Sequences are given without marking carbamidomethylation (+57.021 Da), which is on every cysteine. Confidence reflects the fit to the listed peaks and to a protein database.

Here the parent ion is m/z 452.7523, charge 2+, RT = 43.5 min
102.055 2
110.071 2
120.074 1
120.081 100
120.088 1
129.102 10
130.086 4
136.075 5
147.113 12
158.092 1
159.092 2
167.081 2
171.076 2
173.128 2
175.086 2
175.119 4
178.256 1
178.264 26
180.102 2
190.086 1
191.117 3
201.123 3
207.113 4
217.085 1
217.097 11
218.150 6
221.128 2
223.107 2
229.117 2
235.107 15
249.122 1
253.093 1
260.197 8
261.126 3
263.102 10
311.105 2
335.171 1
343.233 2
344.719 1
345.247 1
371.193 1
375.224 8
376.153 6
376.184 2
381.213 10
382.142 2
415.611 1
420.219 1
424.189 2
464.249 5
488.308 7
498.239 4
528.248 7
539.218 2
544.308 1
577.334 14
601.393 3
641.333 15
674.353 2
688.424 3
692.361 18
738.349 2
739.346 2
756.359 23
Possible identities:
1. ESSLIDLK [very likely, 90%]
Elemental formula: C39H69N9O15
Theoretical neutral mass: 903.4913 Da
Precursor mass error: -1.4 ppm
Bonds covered: 6 of 7
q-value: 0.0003
Protein: ELKS/RAB6-interacting/CAST family member 2 (ERC2, A0A096N117)
Position in protein: 640-647
Measured neutral mass: 903.490 Da
Order taken from the database: E1-S2
Explained peaks: a1 at 102.055, y1-H2O at 129.102, y1-NH3 at 130.086, y1 at 147.113, b2 at 217.085, y2 at 260.197, y6++ at 344.719, y3 at 375.224, y4 at 488.308, y5 at 601.393, y6 at 688.424

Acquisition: Conditions of this sample: organism: Papio (baboon). Proteins were subjected to digestion with trypsin. Instrument = Orbitrap Fusion Lumos; fragmentation = HCD.